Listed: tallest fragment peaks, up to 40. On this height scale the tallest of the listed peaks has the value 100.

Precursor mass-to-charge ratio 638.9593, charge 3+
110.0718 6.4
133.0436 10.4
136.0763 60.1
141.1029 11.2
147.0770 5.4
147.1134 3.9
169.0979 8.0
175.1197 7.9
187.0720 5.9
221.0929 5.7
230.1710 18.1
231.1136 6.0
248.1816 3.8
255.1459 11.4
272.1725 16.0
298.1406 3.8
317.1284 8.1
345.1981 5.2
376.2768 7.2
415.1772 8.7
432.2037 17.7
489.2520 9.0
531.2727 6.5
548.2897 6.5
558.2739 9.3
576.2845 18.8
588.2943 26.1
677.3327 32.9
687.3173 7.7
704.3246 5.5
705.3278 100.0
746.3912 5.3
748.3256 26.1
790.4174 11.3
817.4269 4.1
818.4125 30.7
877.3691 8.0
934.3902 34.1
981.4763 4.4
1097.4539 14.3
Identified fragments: 175.1197 -> y1, 272.1725 -> y2, 432.2037 -> y3, 531.2727 -> y4, 588.2943 -> y5, 748.3256 -> y6, 877.3691 -> y7, 934.3902 -> y8, 1097.4539 -> y9, 345.1981 -> b1, 489.2520 -> b3, 576.2845 -> b4, 705.3278 -> b5, 818.4125 -> b6, 981.4763 -> b7, 255.1459 -> y2-NH3, 415.1772 -> y3-NH3, 558.2739 -> b4-H2O, 687.3173 -> b5-H2O, 548.2897 -> a4, 677.3327 -> a5, 790.4174 -> a6, 187.0720 -> int GE, 221.0929 -> int YG, 317.1284 -> int C[+57.0215]GV, 133.0436 -> imm C(cam), 136.0763 -> imm Y, 230.1710 -> intact tag
Best hit: [+229.1629]-N[+0.9840]GSSEIYGEC[+57.0215]GVC[+57.0215]PR [0.99]
Theoretical neutral mass: 1913.8451 Da; Error: +5.7 ppm; Explained intensity: 88%; Bonds covered: 13 of 14; Taxon: Mus musculus; Neutral mass: 1913.856 Da; Order not fixed by the main ion series: G2-S3

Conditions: The sample originates from Mus musculus. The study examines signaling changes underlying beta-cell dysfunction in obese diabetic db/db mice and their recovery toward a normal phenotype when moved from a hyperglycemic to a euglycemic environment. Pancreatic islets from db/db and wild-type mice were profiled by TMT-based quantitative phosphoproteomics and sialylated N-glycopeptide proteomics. Experimental condition: strain: C57BL/6J; material: pancreatic islets.